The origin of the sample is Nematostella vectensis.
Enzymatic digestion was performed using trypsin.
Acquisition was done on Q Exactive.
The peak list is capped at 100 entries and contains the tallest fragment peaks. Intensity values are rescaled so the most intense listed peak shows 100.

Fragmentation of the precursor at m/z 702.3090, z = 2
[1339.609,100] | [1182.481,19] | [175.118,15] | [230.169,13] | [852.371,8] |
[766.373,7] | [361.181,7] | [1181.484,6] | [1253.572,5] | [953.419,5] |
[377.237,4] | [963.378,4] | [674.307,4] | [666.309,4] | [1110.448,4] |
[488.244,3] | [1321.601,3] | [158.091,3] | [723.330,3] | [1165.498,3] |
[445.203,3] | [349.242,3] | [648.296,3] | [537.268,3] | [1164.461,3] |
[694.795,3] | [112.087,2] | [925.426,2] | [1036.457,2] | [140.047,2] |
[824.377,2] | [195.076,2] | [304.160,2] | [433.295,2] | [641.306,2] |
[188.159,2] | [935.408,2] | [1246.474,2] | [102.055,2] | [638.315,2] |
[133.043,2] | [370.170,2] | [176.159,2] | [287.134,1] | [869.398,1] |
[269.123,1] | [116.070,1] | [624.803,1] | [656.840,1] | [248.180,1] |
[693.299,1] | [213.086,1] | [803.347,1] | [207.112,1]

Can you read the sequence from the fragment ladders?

For the precursor at m/z 702.3090 in charge state 2+, the neutral mass is 1402.603 Da.

b series, reading in from the N-terminus, initial value a proton (1.007):
b1 377.237: +376.230 = F with the terminal +229.16
b2 537.268: +160.031 = C(+57.02)
b3 666.309: +129.041 = E
b4 723.330: +57.021 = G
b5 852.371: +129.041 = E
b6 953.419: +101.048 = T
From the last b ion to the whole peptide (MH+, less water): 432.18 = an unassigned stretch

Combined: (+229.16)-FC(+57.02)EGET[gap 432.18]. These steps give only the mass of each gap.

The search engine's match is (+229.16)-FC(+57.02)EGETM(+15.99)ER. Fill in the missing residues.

M(+15.99)ER weighs 432.179, for the gap of 432.18.
Whole peptide: calculated 1402.606 Da, measured 1402.603.

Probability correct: 0.99
Assigned peaks: 175.118 is y1; 304.160 is y2; 377.237 is b1; 537.268 is b2; 666.309 is b3; 723.330 is b4; 852.371 is b5; 953.419 is b6; 158.091 is y1-NH3; 287.134 is y2-NH3; 488.244 is y4-CH4SO; 674.307 is y6-CH4SO; 803.347 is y7-CH4SO; 963.378 is y8-CH4SO; 648.296 is b3-H2O; 935.408 is b6-H2O; 1036.457 is b7-CH4SO; 1165.498 is b8-CH4SO; 349.242 is a1; 638.315 is a3; 824.377 is a5; 925.426 is a6; 693.299 is precursor-H2O²⁺; 102.055 is E immonium; 112.087 is R-NH3 immonium; 133.043 is C(cam) immonium; 230.169 is whole tag